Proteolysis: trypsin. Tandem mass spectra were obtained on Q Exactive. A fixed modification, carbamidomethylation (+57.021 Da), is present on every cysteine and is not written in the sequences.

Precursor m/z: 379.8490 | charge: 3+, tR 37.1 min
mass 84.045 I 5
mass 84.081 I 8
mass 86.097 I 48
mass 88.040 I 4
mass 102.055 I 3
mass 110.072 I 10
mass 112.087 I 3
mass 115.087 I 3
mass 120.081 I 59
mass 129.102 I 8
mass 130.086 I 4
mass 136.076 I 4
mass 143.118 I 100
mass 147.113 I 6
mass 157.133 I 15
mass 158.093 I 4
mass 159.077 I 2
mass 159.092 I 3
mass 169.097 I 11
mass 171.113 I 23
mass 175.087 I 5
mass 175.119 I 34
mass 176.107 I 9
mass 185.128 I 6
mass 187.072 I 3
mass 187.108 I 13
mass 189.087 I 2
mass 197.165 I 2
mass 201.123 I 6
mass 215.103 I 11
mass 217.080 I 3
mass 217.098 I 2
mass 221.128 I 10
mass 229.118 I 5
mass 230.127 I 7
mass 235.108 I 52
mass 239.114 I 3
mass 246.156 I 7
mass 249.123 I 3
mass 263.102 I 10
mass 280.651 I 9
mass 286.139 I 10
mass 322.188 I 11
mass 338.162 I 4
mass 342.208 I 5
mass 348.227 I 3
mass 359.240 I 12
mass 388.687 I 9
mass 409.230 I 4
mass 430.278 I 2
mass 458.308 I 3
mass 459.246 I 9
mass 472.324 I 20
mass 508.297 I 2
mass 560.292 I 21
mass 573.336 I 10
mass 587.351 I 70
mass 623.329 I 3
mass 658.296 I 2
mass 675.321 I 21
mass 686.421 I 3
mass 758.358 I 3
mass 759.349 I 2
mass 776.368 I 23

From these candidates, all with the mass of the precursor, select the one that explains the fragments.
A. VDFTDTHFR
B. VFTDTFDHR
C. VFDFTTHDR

Option: A; peptide: VDFTDTHFR. b and y ions matched in the spectrum: 11 for A, 3 for B and 3 for C.

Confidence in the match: near certain
Annotated peaks: y1 = 175.119 | y2 = 322.188 | y3 = 459.246 | y3(2+) = 230.127 | y4 = 560.292 | y4(2+) = 280.651 | y5 = 675.321 | y5(2+) = 338.162 | y6 = 776.368 | y6(2+) = 388.687 | b2 = 215.103 | y1-NH3 = 158.093 | y5-NH3 = 658.296 | y6-H2O = 758.358 | a2 = 187.108 | imm D = 88.040 | imm H = 110.072 | imm R-NH3 = 112.087 | imm F = 120.081